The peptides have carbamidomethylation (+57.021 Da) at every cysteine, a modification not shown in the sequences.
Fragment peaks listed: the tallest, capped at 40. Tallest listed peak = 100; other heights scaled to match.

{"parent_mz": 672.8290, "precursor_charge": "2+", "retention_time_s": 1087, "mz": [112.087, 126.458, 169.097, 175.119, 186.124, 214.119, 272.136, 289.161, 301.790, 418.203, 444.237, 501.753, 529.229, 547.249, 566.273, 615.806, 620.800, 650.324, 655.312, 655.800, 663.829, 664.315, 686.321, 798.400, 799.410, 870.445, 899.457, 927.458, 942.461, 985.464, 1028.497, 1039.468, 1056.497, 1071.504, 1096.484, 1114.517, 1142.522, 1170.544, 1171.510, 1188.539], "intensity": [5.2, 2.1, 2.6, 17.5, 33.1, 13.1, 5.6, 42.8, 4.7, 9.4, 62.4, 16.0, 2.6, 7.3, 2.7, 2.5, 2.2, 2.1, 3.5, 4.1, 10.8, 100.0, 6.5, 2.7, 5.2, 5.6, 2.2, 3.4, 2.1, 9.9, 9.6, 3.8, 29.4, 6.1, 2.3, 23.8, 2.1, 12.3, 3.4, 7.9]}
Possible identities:
#1 NVEDALREENR (confidence 99%)
Mass error: +0.4 ppm; Explained intensity: 91%; Bonds covered: 9 of 10; Order taken from the database: L6-R7
Peak assignments:
- 664.315: precursor-NH3++
- 444.237: y7++
- 289.161: y2
- 186.124: a2
- 1056.497: b9
- 1114.517: y9-NH3
- 175.119: y1
- 501.753: y8++
- 214.119: b2
- 1170.544: b10
- 663.829: precursor-H2O++
- 985.464: y8-NH3
- 1028.497: a9
- 418.203: y3
- 547.249: y4
- 686.321: y5-NH3
- 272.136: y2-NH3
- 870.445: y7-NH3
- 799.410: y6-NH3
- 112.087: imm. R-NH3
- 1039.468: b9-NH3
- 927.458: b8
- 566.273: y9++
- 798.400: b7
- 529.229: b5
- 615.806: y10++
- 899.457: a8

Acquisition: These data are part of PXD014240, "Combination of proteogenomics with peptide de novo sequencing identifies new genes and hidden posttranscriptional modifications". Source organism: Sordaria macrospora. Experimental condition: strain: R19027 (wild type); genotype: wild type; genome: PRJNA391581; material: mycelium; time: 7 days; medium: BMM liquid medium; method: trypsin digestion, pH 8. Protease used: trypsin.